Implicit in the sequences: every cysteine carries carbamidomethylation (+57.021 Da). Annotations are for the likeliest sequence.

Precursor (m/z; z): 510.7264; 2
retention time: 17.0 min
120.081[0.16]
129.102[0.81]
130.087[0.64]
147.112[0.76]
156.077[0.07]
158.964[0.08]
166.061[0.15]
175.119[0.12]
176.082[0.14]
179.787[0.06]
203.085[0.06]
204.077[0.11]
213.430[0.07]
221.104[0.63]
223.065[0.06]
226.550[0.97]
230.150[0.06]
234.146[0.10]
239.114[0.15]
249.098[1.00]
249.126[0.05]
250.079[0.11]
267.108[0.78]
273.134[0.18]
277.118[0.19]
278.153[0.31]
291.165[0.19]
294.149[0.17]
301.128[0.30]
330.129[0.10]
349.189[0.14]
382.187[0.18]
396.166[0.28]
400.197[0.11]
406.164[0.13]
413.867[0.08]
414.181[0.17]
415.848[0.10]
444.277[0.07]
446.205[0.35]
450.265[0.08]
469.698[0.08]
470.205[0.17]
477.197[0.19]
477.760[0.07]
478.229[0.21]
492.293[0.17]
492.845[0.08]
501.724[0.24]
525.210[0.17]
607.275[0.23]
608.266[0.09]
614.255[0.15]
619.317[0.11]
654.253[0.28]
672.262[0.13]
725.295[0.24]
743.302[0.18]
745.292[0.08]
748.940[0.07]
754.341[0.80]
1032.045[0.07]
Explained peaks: 147.11: y1, 278.15: y2, 349.19: y3, 478.23: y4, 607.28: y5, 754.34: y6, 446.21: y7(2+), 267.11: b2, 414.18: b3, 672.26: b5, 743.30: b6, 129.10: y1-H2O, 130.09: y1-NH3, 249.10: b2-H2O, 396.17: b3-H2O, 525.21: b4-H2O, 654.25: b5-H2O, 725.30: b6-H2O, 239.11: a2, 501.72: prec-H2O(2+), 203.09: AM internal, 277.12: FE internal, 330.13: EEA internal, 406.16: FEE internal, 477.20: FEEA internal, 120.08: immonium F
Likeliest peptide: EHFEEAMK
Chance of being right: 0.99
Alternative assignments: n/a
Mods: none; Formula: C44H65N11O15S; Calculated mass: 1019.4382 Da; Explained intensity: 62%; Bonds covered: 7 of 7; Order not shown by the fragments: none

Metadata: Sample origin: Fomitopsis pinicola. The protease used was trypsin. The instrument was Orbitrap Exploris 480.